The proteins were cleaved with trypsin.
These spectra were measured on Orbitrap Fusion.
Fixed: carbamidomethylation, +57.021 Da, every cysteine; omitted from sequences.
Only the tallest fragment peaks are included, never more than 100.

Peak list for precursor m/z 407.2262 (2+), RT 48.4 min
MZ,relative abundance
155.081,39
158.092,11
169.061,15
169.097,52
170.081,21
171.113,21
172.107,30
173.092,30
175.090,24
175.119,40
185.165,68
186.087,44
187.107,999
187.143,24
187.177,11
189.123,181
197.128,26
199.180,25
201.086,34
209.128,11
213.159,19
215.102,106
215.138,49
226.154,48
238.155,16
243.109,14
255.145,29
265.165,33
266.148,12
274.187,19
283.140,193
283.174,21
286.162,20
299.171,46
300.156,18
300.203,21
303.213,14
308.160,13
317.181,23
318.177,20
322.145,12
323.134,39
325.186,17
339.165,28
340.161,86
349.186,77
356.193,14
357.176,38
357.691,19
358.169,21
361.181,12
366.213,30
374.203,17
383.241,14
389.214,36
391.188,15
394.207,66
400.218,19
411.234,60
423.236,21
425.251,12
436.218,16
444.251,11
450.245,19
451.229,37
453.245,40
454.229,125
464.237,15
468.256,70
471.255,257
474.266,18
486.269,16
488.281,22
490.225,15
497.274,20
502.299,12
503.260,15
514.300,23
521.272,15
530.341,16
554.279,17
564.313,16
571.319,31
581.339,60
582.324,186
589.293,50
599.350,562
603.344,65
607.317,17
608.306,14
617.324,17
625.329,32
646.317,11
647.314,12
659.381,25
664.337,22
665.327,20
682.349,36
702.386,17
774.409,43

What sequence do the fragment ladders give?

Neutral mass 812.438 Da (precursor m/z 407.2262, 2+).

y ions in order from the C-terminus, measured from water plus a proton (19.018):
y2 189.123: +170.105 = a gap, perhaps A + V, or G + L/I
y3 317.181: +128.058 = Q
y4 374.203: +57.022 = G
y5 471.255: +97.052 = P
y6 599.350: +128.095 = K
How far from the last y ion to MH+? 214.10 = a gap, perhaps D + V

The b series is read from the N-terminus and starts from a proton (1.007):
b2 215.102: +214.095 = a gap, perhaps D + V
b? 497.274: +282.172 = a stretch that the mass alone does not identify
b? 625.329: +128.055 = Q
b? 682.349: +57.020 = G
Beyond the last b ion, up to the whole peptide (MH+, less water): 113.09 = L/I

Putting the steps together: (214.095 Da)KPGQGL. This is not a full sequence. Mass does not tell L from I, so L stands for either.

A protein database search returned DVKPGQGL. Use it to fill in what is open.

214.095: DV, 214.095 by calculation
Whole peptide: calculated 812.439 Da, measured 812.438.

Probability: 99%
Identified fragments:
mz,ion
189.12,y2
317.18,y3
374.20,y4
471.26,y5
599.35,y6
215.10,b2
497.27,b5
625.33,b6
682.35,b7
171.11,y2-H2O
299.17,y3-H2O
300.16,y3-NH3
356.19,y4-H2O
357.18,y4-NH3
454.23,y5-NH3
582.32,y6-NH3
325.19,b3-H2O
607.32,b6-H2O
608.31,b6-NH3
664.34,b7-H2O
665.33,b7-NH3
187.11,a2
155.08,int(PG)
158.09,int(GQ-CO)
186.09,int(GQ)
226.15,int(KP)
243.11,int(GQG)
283.14,int(PGQ)
283.17,int(KPG)
340.16,int(PGQG)
411.23,int(KPGQ)